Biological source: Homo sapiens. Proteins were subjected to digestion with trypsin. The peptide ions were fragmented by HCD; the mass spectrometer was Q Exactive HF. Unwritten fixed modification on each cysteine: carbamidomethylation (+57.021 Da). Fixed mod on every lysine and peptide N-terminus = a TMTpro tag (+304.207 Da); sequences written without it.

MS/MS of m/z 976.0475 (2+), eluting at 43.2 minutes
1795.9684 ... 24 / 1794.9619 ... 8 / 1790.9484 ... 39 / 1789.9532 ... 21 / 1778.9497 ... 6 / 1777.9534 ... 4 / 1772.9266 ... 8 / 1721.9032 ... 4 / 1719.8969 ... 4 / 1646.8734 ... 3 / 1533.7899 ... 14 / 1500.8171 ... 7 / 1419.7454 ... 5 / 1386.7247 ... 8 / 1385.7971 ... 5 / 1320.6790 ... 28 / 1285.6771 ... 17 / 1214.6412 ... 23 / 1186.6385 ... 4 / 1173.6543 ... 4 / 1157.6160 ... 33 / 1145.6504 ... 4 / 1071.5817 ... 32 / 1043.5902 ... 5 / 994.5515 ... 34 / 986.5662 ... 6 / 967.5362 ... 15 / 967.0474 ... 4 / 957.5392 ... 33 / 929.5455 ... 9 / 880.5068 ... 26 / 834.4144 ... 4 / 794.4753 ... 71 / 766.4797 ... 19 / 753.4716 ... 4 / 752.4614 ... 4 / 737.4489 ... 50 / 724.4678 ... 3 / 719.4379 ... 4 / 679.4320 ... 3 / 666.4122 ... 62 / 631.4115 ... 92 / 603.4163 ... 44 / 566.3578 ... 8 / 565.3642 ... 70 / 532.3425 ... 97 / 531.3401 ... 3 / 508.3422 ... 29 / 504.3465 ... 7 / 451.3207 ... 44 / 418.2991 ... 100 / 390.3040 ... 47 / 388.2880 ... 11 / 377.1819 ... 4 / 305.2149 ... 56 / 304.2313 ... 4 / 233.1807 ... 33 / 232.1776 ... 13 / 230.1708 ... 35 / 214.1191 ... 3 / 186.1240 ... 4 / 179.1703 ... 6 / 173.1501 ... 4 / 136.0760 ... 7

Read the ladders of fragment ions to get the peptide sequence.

Precursor at m/z 976.0475 and 2+, hence neutral mass 1950.080 Da.

y ladder, read from the C-terminal end, beginning with water plus a proton (19.018):
y1 451.3207: +432.3029 = K(+304.21)
y2 508.3422: +57.0215 = G
y3 565.3642: +57.0220 = G
y4 666.4122: +101.0480 = T
y5 737.4489: +71.0367 = A
y6 880.5068: +143.0579 = E(+14.02)
y7 994.5515: +114.0447 = N
y8 1157.6160: +163.0645 = Y
y9 1320.6790: +163.0630 = Y
y10 1419.7454: +99.0664 = V
y11 1533.7899: +114.0445 = N
Remainder from the last y ion to MH+: 417.30 = L/I with the terminal +304.21

In the b series, reading runs from the N-terminus and begins at a proton (1.007):
b1 418.2991: +417.2918 = L/I with the terminal +304.21
b2 532.3425: +114.0434 = N
b3 631.4115: +99.0690 = V
b4 794.4753: +163.0638 = Y
b5 957.5392: +163.0639 = Y
b6 1071.5817: +114.0425 = N
b7 1214.6412: +143.0595 = E(+14.02)
b8 1285.6771: +71.0359 = A
b9 1386.7247: +101.0476 = T
Between the last b ion and the whole peptide (MH+ - H2O): 546.35 = a gap, perhaps K(+304.21) + N

The matched sequence, INVYYNE(+14.02)ATGGK, has a theoretical mass of 1950.071 Da. These steps cannot tell L from I.

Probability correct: 90%
Peak identities: {"Y immonium": 136.08, "int. NV-CO": 186.12, "int. NV": 214.12, "tag ion": 305.21, "int. NVY": 377.18, "a1": 390.30, "b1": 418.30, "y1": 451.32, "a2": 504.35, "y2": 508.34, "b2": 532.34, "y3": 565.36, "a3": 603.42, "b3": 631.41, "y4": 666.41, "y5-H2O": 719.44, "y5": 737.45, "a4": 766.48, "b4": 794.48, "y6": 880.51, "a5": 929.55, "b5": 957.54, "p-H2O++": 967.05, "p-NH3++": 967.54, "y7": 994.55, "a6": 1043.59, "b6": 1071.58, "y8": 1157.62, "a7": 1186.64, "b7": 1214.64, "b8": 1285.68, "y9": 1320.68, "b9": 1386.72, "y10": 1419.75, "y11": 1533.79}